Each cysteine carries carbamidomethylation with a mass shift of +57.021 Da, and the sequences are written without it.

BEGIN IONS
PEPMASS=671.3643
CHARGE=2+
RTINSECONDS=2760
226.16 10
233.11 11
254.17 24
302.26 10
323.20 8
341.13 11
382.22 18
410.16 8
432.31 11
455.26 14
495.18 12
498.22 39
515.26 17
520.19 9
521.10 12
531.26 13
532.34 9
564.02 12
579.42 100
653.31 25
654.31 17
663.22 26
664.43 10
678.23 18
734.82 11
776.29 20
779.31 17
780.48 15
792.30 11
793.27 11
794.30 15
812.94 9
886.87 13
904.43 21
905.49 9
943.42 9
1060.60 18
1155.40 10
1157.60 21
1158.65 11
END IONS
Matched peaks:
a3 254.17
a5 410.16
y4 564.02
y10²⁺ 579.42
y5 663.22
y6 776.29
y7 904.43
y7 isotope 905.49
y9 1060.60
y10 1157.60
y10 isotope 1158.65
Call: AIPGVQLVEMER
Match confidence: 99%
Molecular formula: C58H100N16O18S | Error: +1.4 ppm | Share of listed intensity explained: 41% | Bond coverage: 6 of 11 | Protein: Probable iron-sulfur-binding oxidoreductase FadF (fadF, P45866) | Position in protein: 605-616 | Taxon: Bacillus subtilis

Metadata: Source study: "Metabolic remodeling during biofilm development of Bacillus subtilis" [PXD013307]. The sample material stems from Bacillus subtilis subsp. subtilis NCIB 3610 = ATCC 6051 = DSM 10. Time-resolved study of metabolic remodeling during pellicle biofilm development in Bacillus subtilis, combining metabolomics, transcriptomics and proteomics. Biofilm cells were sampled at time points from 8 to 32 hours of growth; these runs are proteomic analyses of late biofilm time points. Experimental condition: strain: NCIB 3610; material: pellicle biofilm cells; time: 32 h. The peptides come from proteins digested with trypsin. The method of fragmentation was HCD. Expect fragment mass errors of up to 0.5 m/z.